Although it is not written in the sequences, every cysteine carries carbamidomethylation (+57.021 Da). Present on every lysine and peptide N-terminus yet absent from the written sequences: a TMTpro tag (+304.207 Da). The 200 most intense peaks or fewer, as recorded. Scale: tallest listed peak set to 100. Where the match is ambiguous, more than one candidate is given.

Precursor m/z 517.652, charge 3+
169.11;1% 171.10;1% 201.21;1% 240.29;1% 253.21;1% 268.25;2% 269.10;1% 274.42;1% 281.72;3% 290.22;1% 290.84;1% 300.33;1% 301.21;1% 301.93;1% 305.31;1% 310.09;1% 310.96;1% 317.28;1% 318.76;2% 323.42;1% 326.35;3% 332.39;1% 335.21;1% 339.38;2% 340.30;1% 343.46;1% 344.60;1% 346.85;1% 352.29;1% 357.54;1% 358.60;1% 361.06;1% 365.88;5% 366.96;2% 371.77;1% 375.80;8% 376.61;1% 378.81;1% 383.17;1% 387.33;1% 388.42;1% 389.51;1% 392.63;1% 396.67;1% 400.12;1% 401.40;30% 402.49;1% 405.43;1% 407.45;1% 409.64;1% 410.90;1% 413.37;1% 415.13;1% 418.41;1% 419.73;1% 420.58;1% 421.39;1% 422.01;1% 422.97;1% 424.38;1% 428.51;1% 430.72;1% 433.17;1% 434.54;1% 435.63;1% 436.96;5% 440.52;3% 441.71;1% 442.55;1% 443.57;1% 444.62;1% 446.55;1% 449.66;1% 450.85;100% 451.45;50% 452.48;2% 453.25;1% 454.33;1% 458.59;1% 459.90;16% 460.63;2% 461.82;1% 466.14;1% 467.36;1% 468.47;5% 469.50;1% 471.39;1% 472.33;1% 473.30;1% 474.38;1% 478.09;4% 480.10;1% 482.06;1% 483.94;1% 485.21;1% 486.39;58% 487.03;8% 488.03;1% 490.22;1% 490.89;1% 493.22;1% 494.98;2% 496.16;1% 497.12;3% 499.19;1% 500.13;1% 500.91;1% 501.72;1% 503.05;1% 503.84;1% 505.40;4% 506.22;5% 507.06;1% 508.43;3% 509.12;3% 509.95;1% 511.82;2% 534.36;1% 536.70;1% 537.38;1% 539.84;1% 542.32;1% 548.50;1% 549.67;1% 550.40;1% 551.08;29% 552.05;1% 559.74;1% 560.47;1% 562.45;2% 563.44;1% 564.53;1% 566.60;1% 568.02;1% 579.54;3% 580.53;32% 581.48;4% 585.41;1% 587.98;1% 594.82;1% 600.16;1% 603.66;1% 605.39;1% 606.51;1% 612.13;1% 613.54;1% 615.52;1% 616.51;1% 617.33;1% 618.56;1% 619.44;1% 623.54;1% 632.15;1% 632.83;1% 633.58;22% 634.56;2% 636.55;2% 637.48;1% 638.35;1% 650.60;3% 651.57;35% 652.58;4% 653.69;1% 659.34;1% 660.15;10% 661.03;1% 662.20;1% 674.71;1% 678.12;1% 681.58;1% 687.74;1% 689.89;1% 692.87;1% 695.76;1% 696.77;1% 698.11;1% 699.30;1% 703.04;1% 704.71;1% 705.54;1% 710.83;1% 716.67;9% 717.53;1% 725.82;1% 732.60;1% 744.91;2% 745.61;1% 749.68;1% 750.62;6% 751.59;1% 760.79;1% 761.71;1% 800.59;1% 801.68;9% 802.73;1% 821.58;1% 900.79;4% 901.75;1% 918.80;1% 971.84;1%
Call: SLQPAVAEK
Conf.: 99%
Modifications: only the fixed ones
Chemical formula: C57[13C]14H121N13[15N]4O20
Theoretical neutral mass: 1549.9325 Da
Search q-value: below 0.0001
Protein: Nuclear pore complex protein Nup214 (NUP214, P35658)
Residues: 683-691
Species: Homo sapiens
Order not shown by the fragments: S1-L2
Labelled peaks: y1 at 451.45, y2 at 580.53, y3 at 651.57, y3²⁺ at 326.35, y4 at 750.62, y4²⁺ at 375.80, y6²⁺ at 459.90, b2 at 505.40, b3 at 633.58, b4²⁺ at 365.88, b5 at 801.68, b5²⁺ at 401.40, b6 at 900.79, b6²⁺ at 450.85, b7²⁺ at 486.39, b8²⁺ at 551.08, y2-H2O at 562.45, parent-H2O³⁺ at 511.82, y1 isotope at 452.48, y2-H2O isotope at 563.44, y2 isotope at 581.48, b3 isotope at 634.56, y3 isotope at 652.58, y4 isotope at 751.59, b5 isotope at 802.73, b6 isotope at 901.75

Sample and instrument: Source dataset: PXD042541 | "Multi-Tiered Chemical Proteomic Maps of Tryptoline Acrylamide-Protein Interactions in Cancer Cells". Species of origin: Homo sapiens. Human cancer cells treated with alkynylated stereoprobes; labelled proteins enriched and analysed by multiplexed chemoproteomic LC-MS/MS on Orbitrap Fusion/Eclipse. The sample: strain: Ramos; material: cells. The protein sample was treated with trypsin for digestion. Frag. method: CID. Low-resolution MS/MS; allow 0.5 m/z on fragment masses.